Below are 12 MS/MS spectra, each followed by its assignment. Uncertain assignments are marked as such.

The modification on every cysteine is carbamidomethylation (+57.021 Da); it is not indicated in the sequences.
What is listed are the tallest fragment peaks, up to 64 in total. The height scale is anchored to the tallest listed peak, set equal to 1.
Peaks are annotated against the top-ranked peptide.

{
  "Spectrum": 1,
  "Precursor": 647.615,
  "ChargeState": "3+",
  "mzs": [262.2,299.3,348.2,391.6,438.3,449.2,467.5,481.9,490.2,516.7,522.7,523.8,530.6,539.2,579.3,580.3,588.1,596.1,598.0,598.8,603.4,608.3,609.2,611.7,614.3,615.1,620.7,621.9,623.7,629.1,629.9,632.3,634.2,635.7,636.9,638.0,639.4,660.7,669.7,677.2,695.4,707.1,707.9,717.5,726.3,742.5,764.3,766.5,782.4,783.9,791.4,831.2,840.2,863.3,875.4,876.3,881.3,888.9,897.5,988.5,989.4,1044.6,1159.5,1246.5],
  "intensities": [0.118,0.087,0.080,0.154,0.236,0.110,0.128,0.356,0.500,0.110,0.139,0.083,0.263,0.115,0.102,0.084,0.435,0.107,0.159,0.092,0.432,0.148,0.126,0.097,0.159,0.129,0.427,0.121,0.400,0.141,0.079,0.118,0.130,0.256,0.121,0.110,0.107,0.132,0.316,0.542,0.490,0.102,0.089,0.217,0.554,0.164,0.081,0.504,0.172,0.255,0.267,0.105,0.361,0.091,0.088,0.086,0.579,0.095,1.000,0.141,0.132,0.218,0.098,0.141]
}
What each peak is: y2 262.2, y4 490.2, y5 603.4, y6 766.5, y7 881.3, y8 1044.6, y9 1159.5, y10 1246.5, y10²⁺ 623.7, b5 539.2, b7 695.4, b7²⁺ 348.2, b8 782.4, b9 897.5, b9²⁺ 449.2, b10²⁺ 530.6, b11²⁺ 588.1, b12²⁺ 669.7, b13²⁺ 726.3, b14²⁺ 783.9, b15²⁺ 840.2, b8-H2O 764.3, b10-H3PO4²⁺ 481.9, b12-H3PO4²⁺ 620.7, b13-H2O²⁺ 717.5, b15-H3PO4²⁺ 791.4, b16-H2O²⁺ 888.9, b6-NH3 or b11-H2O²⁺ 579.3
Proposed peptide: RAS(ph)GSGVSDYDYLDLDK - 55%; or RASGS(ph)GVSDYDYLDLDK - 40%

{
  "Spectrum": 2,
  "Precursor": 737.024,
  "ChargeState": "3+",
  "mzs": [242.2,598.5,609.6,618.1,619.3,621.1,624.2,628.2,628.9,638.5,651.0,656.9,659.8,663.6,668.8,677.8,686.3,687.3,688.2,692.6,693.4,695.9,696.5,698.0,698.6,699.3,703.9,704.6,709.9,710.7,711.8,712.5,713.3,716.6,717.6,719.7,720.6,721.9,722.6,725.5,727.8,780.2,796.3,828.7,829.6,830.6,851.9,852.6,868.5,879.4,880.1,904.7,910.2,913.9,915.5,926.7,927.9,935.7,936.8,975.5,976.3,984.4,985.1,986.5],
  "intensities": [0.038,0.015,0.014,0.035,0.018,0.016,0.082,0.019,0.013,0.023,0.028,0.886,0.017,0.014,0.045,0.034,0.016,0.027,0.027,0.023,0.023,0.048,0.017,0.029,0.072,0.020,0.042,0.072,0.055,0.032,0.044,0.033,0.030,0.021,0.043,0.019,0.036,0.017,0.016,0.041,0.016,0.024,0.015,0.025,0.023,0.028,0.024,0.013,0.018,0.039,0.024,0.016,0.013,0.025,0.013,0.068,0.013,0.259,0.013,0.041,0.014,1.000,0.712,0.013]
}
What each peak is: y11²⁺ 638.5, y12²⁺ 695.9, y15²⁺ 879.4, y17²⁺ 984.4, y17³⁺ 656.9, b2 242.2, y15-H3PO4²⁺ 830.6, y17-H3PO4³⁺ or y16³⁺ 624.2, y17-H3PO4²⁺ or y16²⁺ 935.7
Proposed peptide: LQPLTS(ph)VDSDNDFVTPKPR - 65%; or LQPLTSVDSDNDFVT(ph)PKPR - 10%; or LQPLT(ph)SVDSDNDFVTPKPR - 5%; or LQPLTSVDS(ph)DNDFVTPKPR - 5%

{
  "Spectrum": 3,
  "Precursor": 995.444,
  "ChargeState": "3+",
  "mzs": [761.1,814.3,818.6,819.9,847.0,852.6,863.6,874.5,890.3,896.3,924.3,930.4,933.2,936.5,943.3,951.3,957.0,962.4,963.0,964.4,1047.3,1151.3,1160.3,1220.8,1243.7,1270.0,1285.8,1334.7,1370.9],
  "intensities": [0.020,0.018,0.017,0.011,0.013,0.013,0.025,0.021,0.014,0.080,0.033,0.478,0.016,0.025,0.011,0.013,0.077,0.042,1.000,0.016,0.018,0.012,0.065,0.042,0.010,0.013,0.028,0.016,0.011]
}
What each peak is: y8 874.5, y13²⁺ 761.1, y20²⁺ 1160.3, b20²⁺ 1220.8, y23-H2O³⁺ 896.3, b22-H3PO4²⁺ 1285.8, parent-H3PO4³⁺ 963.0
Proposed peptide: S(ph)LMSS(ph)PEDLTKDFEELKAEEIDVAK - 50%; or SLMS(ph)S(ph)PEDLTKDFEELKAEEIDVAK - 30%; or S(ph)LMS(ph)SPEDLTKDFEELKAEEIDVAK - 5%

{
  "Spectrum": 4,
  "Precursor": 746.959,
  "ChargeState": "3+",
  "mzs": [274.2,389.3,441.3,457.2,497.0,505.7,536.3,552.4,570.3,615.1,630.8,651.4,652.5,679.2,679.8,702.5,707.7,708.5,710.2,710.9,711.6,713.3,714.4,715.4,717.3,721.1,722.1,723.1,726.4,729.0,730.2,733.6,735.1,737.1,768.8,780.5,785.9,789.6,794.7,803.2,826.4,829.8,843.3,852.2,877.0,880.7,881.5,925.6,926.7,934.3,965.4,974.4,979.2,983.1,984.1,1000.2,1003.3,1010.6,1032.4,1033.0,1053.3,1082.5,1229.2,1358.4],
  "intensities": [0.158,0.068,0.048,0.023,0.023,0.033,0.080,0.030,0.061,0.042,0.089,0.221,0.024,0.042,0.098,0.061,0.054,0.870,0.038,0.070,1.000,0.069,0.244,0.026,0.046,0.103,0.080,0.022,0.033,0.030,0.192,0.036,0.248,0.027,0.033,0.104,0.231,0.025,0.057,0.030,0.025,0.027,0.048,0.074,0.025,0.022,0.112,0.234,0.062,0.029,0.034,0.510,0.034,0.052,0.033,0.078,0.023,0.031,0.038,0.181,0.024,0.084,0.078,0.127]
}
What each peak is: y2 274.2, y3 389.3, y4 536.3, y5 651.4, y6 780.5, y7 881.5, y7²⁺ 441.3, y8 1010.6, b4 457.2, b5 570.3, b9 1082.5, b11 1358.4, b11²⁺ 679.8, b12²⁺ 730.2, b17²⁺ 1033.0, y11-H2O²⁺ 711.6, y12-H3PO4²⁺ 729.0, b5-H2O 552.4, b11-H3PO4²⁺ 630.8, b13-H2O²⁺ 785.9, b15-H3PO4²⁺ 877.0, b16-H2O²⁺ 974.4, parent-H3PO4³⁺ 714.4, y5 isotope 652.5
Proposed peptide: TPEELDDS(ph)DFETEDFDVR - 95%
PTMs: phosphorylation on S8
Order taken from the database: T1-E4, D6-D9

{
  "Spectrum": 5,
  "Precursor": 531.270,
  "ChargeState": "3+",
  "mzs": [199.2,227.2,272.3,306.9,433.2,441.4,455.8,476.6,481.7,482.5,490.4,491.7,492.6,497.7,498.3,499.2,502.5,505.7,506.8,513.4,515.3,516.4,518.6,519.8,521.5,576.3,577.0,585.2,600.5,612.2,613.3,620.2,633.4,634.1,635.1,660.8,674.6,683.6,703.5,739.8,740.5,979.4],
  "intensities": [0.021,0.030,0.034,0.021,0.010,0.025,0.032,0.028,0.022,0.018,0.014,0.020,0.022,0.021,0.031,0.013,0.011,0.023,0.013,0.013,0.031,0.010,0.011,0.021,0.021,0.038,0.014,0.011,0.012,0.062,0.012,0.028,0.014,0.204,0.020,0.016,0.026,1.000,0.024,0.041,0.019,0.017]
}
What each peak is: y2 272.3, y10²⁺ 576.3, y11²⁺ 634.1, b2 227.2, b4 441.4, b7 740.5, y12-H2O²⁺ 674.6, b12-H3PO4²⁺ 612.2, a2 199.2, b6 or y12²⁺ 683.6
Proposed peptide: LLVDNQGLSGRS(ph)PR - 85%; or LLVDNQGLS(ph)GRSPR - 15%
PTMs: phosphorylation on S12
Order taken from the database: N5-G7, L8-S12, P13-R14

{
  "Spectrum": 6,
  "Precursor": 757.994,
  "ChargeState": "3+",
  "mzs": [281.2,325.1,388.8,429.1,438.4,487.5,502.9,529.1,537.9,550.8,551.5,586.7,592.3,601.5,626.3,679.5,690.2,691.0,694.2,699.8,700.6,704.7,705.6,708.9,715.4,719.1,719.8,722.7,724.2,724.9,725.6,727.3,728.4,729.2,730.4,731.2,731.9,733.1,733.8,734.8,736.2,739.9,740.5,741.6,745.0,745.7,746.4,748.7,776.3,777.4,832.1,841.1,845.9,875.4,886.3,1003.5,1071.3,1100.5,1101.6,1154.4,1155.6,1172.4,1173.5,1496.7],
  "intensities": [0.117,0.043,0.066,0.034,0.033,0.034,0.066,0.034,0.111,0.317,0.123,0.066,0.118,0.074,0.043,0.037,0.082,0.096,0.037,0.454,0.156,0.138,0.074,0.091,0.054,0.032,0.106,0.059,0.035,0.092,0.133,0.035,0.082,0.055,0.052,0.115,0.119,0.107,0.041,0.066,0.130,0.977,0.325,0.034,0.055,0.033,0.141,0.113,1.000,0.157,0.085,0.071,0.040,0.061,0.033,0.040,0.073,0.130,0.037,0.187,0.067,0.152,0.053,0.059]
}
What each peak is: y4 592.3, y5 679.5, y6 776.3, y6²⁺ 388.8, y7 875.4, y7²⁺ 438.4, y8 1003.5, y9 1100.5, y9²⁺ 550.8, y10²⁺ 601.5, y13²⁺ 694.2, b7 886.3, b10 1071.3, b11 1172.4, b14 1496.7, b10-H3PO4²⁺ 487.5, b11-H3PO4²⁺ 537.9, b12-H2O²⁺ 626.3, b13-H2O²⁺ 690.2, b14-H2O²⁺ 739.9, b16-H2O²⁺ 832.1, b13²⁺ or b14-H3PO4²⁺ 699.8, b15-H3PO4²⁺ or b14²⁺ 748.7, parent-H3PO4³⁺ 725.6, y6 isotope 777.4, y9 isotope 1101.6, b11 isotope 1173.5
Proposed peptide: NHLS(ph)PQEGGATPQVPSPCCR - 90%
PTMs: phosphorylation on S4
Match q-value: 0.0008
Order taken from the database: N1-E7, G8-A10, P17-R20

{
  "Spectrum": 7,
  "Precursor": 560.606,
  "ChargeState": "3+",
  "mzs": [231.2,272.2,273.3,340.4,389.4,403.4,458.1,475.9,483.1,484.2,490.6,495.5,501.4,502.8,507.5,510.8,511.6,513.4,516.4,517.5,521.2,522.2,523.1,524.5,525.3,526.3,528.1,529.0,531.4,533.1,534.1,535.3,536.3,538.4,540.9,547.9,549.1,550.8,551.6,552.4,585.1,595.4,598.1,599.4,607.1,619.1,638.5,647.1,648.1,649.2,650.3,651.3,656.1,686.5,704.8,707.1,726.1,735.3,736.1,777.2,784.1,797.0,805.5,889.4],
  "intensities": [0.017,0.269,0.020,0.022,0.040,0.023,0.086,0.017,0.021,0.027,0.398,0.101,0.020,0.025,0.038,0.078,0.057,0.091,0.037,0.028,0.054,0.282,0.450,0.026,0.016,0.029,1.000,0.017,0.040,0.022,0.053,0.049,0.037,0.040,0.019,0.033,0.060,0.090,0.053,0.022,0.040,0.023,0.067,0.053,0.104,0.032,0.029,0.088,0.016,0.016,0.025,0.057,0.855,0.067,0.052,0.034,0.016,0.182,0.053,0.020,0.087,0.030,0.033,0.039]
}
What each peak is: y2 272.2, y12²⁺ 735.3, y13²⁺ 784.1, b5 538.4, y12-H3PO4²⁺ 686.5, y12-H3PO4³⁺ 458.1, b8-H3PO4 805.5, b8-H3PO4²⁺ 403.4, b12-H3PO4²⁺ 656.1, y12³⁺ or y13-H3PO4³⁺ 490.6, y8²⁺ or y13³⁺ 523.1, parent-H3PO4³⁺ 528.1
Proposed peptide: LPGNRPTS(ph)PKIS(ph)PR - 90%; or LPGNRPT(ph)SPKIS(ph)PR - 5%
PTMs: phosphorylation on S8 and phosphorylation on S12
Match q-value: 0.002
Order taken from the database: G3-R5, P6-S12, P13-R14

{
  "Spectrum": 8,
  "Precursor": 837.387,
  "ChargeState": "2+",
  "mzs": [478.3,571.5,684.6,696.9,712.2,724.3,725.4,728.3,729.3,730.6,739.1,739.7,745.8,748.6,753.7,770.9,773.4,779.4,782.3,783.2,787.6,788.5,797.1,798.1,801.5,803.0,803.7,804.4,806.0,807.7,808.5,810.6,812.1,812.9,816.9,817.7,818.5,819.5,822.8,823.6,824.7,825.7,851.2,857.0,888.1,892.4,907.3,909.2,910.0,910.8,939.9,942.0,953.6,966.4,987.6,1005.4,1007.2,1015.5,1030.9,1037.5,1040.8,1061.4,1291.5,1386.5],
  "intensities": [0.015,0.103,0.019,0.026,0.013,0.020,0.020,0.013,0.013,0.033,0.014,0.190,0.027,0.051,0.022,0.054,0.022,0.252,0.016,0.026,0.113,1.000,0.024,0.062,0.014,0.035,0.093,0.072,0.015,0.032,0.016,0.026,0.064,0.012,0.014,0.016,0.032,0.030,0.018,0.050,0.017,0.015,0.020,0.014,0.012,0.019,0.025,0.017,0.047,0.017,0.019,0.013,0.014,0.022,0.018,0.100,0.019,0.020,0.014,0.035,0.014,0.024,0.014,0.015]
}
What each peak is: y5 571.5, y8 966.4, y9 1037.5, b7 823.6, y7-H3PO4 753.7, b9-H3PO4 1005.4, parent-H3PO4²⁺ 788.5, b7 isotope 824.7
Proposed peptide: LLRS(ph)SADS(ph)LPGELR - 50%; or LLRSS(ph)ADS(ph)LPGELR - 45%

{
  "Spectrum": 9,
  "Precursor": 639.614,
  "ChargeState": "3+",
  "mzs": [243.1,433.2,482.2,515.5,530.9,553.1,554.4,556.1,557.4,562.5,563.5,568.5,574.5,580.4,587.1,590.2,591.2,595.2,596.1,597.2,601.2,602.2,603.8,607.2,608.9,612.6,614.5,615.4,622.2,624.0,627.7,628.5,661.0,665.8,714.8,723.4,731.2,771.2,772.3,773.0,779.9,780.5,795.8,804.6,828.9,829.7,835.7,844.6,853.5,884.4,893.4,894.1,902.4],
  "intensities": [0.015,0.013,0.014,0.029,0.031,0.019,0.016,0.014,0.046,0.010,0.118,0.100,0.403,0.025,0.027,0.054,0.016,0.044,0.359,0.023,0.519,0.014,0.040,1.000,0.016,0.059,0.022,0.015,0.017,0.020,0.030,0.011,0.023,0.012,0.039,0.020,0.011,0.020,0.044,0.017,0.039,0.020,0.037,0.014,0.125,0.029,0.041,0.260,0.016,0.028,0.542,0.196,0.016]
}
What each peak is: b9²⁺ 530.9, b12²⁺ 714.8, b13²⁺ 772.3, b14²⁺ 828.9, b15²⁺ 893.4, b15³⁺ 596.1, b13-H3PO4²⁺ 723.4, b14-H3PO4²⁺ 779.9, b15-H3PO4²⁺ 844.6, b15-H2O²⁺ 884.4, b15-H3PO4³⁺ 563.5, parent-H3PO4³⁺ 607.2
Proposed peptide: AS(ph)SRAS(ph)SRPRPDDLEI - 20%; or AS(ph)SRASS(ph)RPRPDDLEI - 15%; or ASS(ph)RASS(ph)RPRPDDLEI - 15%; or ASS(ph)RAS(ph)SRPRPDDLEI - 15%

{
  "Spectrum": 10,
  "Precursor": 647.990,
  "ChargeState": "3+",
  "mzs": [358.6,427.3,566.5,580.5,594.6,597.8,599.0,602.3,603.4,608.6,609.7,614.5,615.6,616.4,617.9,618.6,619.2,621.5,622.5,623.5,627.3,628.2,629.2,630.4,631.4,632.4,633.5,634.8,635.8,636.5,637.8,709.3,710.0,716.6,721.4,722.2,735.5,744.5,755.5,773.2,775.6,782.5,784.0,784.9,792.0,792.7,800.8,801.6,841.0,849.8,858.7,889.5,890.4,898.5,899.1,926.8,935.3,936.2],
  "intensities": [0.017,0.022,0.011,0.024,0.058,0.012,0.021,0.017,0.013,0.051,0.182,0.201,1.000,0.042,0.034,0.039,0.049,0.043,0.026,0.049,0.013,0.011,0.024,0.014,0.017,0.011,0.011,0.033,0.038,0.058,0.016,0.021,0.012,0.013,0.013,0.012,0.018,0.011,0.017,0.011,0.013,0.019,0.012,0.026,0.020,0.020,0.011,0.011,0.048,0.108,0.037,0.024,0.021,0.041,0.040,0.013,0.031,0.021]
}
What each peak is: b15²⁺ 898.5, b4-H3PO4 427.3, b15-H3PO4²⁺ or y14²⁺ 849.8, parent-H3PO4³⁺ 615.6
Proposed peptide: RSNS(ph)QSYIGRPIQLDK - 45%; or RSNSQS(ph)YIGRPIQLDK - 30%; or RS(ph)NSQSYIGRPIQLDK - 20%

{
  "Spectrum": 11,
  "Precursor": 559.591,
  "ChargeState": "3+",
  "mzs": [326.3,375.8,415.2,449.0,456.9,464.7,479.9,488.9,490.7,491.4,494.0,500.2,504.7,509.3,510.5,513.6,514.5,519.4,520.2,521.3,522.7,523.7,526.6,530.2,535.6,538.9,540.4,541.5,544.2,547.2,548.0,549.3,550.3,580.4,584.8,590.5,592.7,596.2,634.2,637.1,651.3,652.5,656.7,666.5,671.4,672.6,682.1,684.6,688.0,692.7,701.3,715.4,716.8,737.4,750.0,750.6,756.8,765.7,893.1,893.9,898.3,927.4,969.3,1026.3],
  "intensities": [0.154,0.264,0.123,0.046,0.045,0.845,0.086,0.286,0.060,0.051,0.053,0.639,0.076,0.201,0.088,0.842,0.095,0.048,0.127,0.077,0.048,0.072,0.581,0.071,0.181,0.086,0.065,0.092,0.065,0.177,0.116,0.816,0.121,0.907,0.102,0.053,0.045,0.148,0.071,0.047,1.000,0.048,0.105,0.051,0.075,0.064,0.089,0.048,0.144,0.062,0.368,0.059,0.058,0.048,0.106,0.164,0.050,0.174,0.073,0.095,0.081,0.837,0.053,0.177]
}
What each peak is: y4 509.3, y5 580.4, y6 651.3, y6²⁺ 326.3, y7 750.6, y7²⁺ 375.8, y9²⁺ 488.9, b7 927.4, b8 1026.3, b8²⁺ 513.6, b9²⁺ 549.3, b10²⁺ 584.8, b12²⁺ 715.4, y4-H2O 491.4, y9-H2O²⁺ 479.9, y12-H3PO4²⁺ 652.5, b9-H3PO4²⁺ 500.2, b11-H3PO4²⁺ 592.7, b12-H3PO4²⁺ 666.5, b13-H3PO4²⁺ 716.8, a3 or b7-H3PO4²⁺ 415.2, b7²⁺ or b8-H3PO4²⁺ 464.7, b5 or y12²⁺ 701.3, parent-H3PO4³⁺ 526.6, y4 isotope 510.5
Proposed peptide: KFS(ph)EEPEVAANFTK - 99%
PTMs: phosphorylation on S3
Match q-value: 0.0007
Order taken from the database: K1-E5, P6-E7, N11-F12, T13-K14

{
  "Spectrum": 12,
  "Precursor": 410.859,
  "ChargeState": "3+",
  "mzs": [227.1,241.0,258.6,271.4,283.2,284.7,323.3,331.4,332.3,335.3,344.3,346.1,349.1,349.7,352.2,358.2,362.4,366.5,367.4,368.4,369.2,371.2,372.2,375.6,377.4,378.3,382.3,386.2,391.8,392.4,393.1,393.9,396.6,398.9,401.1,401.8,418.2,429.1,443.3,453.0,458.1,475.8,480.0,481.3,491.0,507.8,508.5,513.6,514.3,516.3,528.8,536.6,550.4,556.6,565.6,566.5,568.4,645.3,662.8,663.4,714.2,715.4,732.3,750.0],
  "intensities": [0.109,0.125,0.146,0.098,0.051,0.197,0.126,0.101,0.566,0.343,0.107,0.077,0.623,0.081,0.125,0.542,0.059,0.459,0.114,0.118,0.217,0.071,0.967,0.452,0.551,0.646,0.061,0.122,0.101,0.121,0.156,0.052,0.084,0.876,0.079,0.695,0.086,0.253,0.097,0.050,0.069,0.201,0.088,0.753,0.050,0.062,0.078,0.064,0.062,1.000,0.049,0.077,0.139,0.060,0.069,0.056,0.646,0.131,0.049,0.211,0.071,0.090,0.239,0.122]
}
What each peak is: y3 429.1, y4 516.3, y5 663.4, y5²⁺ 332.3, y6²⁺ 375.6, b4 368.4, b6 568.4, b6²⁺ 284.7, b7 715.4, b7²⁺ 358.2, b8²⁺ 401.8, y4-H3PO4 418.2, y5-H3PO4²⁺ 283.2, b10-H3PO4²⁺ 480.0, parent-H3PO4³⁺ 378.3
Proposed peptide: RGGPISFSSS(ph)R - 55%; or RGGPISFS(ph)SSR - 25%; or RGGPISFSS(ph)SR - 15%

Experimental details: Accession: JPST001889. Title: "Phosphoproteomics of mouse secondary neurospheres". The sample was prepared from Mus musculus. Protease for the digest: trypsin. Source instrument: LTQ Orbitrap. MS2 resolution: low (0.5 m/z tolerance).